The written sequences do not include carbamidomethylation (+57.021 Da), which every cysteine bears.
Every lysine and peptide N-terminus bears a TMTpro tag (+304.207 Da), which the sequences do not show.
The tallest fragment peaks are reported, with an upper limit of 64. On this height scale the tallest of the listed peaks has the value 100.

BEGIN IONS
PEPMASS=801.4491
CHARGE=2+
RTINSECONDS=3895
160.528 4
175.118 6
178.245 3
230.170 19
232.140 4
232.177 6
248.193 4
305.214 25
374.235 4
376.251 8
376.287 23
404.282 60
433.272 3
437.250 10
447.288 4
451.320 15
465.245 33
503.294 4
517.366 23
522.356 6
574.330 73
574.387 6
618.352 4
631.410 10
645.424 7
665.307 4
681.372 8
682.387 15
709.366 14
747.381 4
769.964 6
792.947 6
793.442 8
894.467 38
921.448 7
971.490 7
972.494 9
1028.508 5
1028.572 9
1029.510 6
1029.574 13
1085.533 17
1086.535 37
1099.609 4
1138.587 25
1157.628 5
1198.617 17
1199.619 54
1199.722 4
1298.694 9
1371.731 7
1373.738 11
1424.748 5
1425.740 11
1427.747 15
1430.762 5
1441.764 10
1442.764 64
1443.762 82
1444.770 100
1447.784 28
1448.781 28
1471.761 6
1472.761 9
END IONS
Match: VIGGPQGDAGLTGR (prob. 0.99)
Molecular formula: C62[13C]7H117N19[15N]2O22
Theoretical neutral mass: 1600.8858 Da
Precursor error: -1.3 ppm
Cleavages seen: 8 of 13
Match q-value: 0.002
From protein: S-adenosylmethionine synthase isoform type-2 (MAT2A, P31153)
Location: 251-264
Specificity: one end was not made by the enzyme
Order not shown by the fragments: P5-D8, G10-T12
Identified fragments: 175.118 y1+; 232.140 y2+; 305.214 cleaved tag; 376.287 a1+; 404.282 b1+; 503.294 y5+; 517.366 b2+; 574.330 y6+; 574.387 b3+; 631.410 b4+; 971.490 y10+; 1028.508 y11+; 1028.572 b8+; 1085.533 y12+; 1099.609 b9+; 1198.617 y13+

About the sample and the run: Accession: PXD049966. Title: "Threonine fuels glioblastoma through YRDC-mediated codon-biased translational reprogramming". The sample was sourced from Homo sapiens. Experimental condition: strain: GSC456; material: glioblastoma stem cells; health: glioblastoma; fraction: 04. Peptides were produced with trypsin as the protease. The spectra come from Orbitrap Fusion Lumos, and fragmentation was by HCD.